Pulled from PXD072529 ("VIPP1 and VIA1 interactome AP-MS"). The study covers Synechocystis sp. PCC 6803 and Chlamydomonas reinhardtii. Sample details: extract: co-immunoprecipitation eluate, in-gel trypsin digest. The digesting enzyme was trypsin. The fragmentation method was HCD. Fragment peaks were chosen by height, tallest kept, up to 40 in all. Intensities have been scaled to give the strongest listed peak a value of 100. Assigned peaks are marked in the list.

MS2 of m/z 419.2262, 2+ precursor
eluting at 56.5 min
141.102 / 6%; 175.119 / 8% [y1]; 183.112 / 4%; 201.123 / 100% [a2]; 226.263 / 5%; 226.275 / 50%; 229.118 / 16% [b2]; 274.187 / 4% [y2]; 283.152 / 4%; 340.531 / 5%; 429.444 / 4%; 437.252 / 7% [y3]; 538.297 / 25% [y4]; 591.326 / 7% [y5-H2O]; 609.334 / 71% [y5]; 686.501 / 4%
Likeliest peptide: DLATYVR
Confidence in the match: 0.99
Modified residues: none
Chemical formula: C37H60N10O12
Calculated monoisotopic mass: 836.4392 Da
Mass error: -1.6 ppm
Bonds covered: 5 of 6
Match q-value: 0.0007
From protein: C2 domain-containing protein (CHLRE_12g559450v5, A0A2K3D5L8)
Taxon: Chlamydomonas reinhardtii
Precursor neutral mass: 836.438 Da
Order taken from the database: D1-L2